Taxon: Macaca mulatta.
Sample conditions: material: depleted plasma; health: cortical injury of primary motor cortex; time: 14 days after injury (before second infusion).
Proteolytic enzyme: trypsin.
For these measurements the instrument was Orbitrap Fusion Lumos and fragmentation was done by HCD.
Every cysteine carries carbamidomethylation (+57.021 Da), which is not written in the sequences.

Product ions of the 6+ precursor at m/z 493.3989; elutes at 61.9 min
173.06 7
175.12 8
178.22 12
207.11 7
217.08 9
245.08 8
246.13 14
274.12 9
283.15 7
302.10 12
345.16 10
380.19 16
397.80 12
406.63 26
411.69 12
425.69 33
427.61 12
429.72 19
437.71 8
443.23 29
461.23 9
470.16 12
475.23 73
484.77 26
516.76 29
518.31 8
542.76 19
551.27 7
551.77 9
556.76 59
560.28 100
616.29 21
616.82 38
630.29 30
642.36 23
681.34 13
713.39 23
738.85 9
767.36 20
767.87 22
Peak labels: 173.06 = int(GD); 175.12 = y1; 217.08 = int(DE-28); 245.08 = int(DE); 302.10 = int(GDE); 425.69 = b7^2; 443.23 = y7^2; 475.23 = b8^2; 516.76 = y8^2; 551.27 = y9-18^2; 551.77 = y9-17^2; 556.76 = b9^2; 560.28 = y9^2; 616.82 = y10^2; 630.29 = b10^2; 681.34 = y11^2; 738.85 = y12^2; 767.36 = y13^2; 767.87 = y13^2 isotope
Potential peptides: {"NRPANHCVYFYGDEISFSCHGIRR": "99%"}
Monoisotopic mass: 2954.3453 Da
Mass error: +1.5 ppm
Share of listed intensity explained: 63%
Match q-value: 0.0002
Precursor neutral mass: 2954.350 Da